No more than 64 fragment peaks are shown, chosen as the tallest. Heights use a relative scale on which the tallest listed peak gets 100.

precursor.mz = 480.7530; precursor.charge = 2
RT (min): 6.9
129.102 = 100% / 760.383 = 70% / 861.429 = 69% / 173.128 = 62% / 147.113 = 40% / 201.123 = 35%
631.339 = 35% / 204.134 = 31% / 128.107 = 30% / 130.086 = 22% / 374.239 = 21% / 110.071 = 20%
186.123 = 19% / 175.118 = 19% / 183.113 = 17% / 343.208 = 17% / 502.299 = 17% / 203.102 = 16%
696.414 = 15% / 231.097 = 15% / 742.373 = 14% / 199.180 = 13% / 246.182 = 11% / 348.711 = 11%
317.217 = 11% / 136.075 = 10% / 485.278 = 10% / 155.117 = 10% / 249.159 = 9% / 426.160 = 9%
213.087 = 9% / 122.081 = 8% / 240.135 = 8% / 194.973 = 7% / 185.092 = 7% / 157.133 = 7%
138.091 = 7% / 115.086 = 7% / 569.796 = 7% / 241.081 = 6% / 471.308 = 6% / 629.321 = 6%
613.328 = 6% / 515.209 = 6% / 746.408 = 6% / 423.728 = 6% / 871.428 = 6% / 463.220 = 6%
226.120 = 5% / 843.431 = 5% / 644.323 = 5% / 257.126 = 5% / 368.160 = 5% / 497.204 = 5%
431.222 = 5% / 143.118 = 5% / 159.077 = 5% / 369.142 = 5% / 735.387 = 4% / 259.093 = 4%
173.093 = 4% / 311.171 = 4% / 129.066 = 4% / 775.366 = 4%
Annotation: y1 +K (147.11), y2 +V (246.18), y3 +A (317.22), y4 +G (374.24), y5 +Q (502.30), y6 +E (631.34), y7 +E (760.38), y8 +T (861.43), y8++ (431.22), b2 +VT (201.12), y1-H2O (129.10), y1-NH3 (130.09), y6-H2O (613.33), y7-H2O (742.37), b2-H2O (183.11), a2 (173.13), int. GA (129.07), int. TE-CO (203.10), int. TE-H2O (213.09), int. TE (231.10), int. EE-H2O (241.08), int. QGA (257.13), int. EE (259.09)
Best candidate: VTEEQGAVK (almost certain)
PTMs: none | Elemental formula: C40H69N11O16 | Calculated monoisotopic mass: 959.4924 Da | Precursor error: -1.0 ppm | Intensity explained: 61% | Backbone bonds with an ion: 8 of 8 | Residues the ladder does not order: none

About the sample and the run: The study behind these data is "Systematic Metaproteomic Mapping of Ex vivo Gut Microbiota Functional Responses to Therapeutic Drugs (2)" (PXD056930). Enzyme used for proteolysis: trypsin. Acquired on Orbitrap Exploris 480 with HCD.